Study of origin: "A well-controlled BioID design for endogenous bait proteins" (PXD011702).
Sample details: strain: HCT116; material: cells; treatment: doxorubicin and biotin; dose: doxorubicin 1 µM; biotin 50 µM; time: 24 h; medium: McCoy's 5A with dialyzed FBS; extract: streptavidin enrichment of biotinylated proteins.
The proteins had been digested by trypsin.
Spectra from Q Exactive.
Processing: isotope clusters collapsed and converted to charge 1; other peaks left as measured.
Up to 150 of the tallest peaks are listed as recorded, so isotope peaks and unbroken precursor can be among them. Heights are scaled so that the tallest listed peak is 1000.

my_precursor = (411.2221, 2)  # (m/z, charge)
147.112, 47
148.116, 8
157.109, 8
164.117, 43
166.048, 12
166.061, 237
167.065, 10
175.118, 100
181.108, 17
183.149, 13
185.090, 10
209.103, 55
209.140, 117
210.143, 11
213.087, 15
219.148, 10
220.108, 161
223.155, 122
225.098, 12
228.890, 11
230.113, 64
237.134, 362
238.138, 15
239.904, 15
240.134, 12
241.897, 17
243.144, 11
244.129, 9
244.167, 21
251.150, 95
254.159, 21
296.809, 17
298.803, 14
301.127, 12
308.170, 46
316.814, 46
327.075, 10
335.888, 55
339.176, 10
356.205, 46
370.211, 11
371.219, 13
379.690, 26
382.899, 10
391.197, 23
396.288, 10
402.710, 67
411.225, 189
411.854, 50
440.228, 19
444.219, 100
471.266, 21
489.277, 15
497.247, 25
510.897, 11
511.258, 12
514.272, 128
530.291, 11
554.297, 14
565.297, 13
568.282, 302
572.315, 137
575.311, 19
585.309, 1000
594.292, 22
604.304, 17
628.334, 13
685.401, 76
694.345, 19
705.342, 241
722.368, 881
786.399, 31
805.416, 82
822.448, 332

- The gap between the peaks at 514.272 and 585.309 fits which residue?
  The difference is 71.037, which corresponds to alanine (A), residue mass 71.037.

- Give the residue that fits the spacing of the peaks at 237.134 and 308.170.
  The spacing of 71.036 matches alanine (A), whose residue mass is 71.037.

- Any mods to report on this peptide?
  The answer is no.

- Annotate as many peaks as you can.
  585.309 (y5+) | 722.368 (y6+) | 237.134 (b2+) | 568.282 (y5-NH3+) | 705.342 (y6-NH3+) | 411.225 (parent++) | 514.272 (y4+) | 209.140 (a2+) | 402.710 (parent-NH3++) | 230.113 (y2+) | 209.103 (int(HA)) | 356.205 (int(AQR)) | 308.170 (b3+) | 497.247 (y4-NH3+) | 254.159 (int(RP)) | 181.108 (int(HA-CO)) | 238.138 (b2+ isotope) | 213.087 (y2-NH3+) | 210.143 (a2+ isotope)

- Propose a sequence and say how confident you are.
  VHAQRPN
Match probability: 0.95

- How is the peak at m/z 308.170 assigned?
  The annotation at m/z 308.170 is b3+, which stands for the first 3 residues (VHA), charge 1+.